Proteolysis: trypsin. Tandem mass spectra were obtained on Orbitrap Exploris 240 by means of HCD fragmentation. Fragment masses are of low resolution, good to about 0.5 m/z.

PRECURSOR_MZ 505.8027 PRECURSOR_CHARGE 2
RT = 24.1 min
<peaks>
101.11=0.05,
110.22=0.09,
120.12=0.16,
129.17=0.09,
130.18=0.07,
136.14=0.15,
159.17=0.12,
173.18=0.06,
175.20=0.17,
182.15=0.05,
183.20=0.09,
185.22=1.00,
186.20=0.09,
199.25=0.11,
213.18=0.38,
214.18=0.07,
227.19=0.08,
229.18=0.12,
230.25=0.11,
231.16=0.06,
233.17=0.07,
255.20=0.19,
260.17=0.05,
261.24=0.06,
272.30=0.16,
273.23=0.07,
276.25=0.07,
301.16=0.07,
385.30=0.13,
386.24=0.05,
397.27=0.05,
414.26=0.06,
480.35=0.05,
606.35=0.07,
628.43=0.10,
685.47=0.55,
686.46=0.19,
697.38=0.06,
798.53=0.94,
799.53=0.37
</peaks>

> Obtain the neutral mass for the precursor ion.
Computed: 1009.591 Da. Method: (m/z − 1.00728) × 2.

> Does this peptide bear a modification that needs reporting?
No, there is none to report.

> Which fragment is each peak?
175.20 (y1) | 185.22 (a2) | 213.18 (b2) | 255.20 (y2-17) | 272.30 (y2) | 385.30 (y3) | 480.35 (b5-17) | 628.43 (y5) | 685.47 (y6) | 686.46 (y6 isotope) | 798.53 (y7) | 799.53 (y7 isotope)

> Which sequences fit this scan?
{"VILGNELPR": "99%"}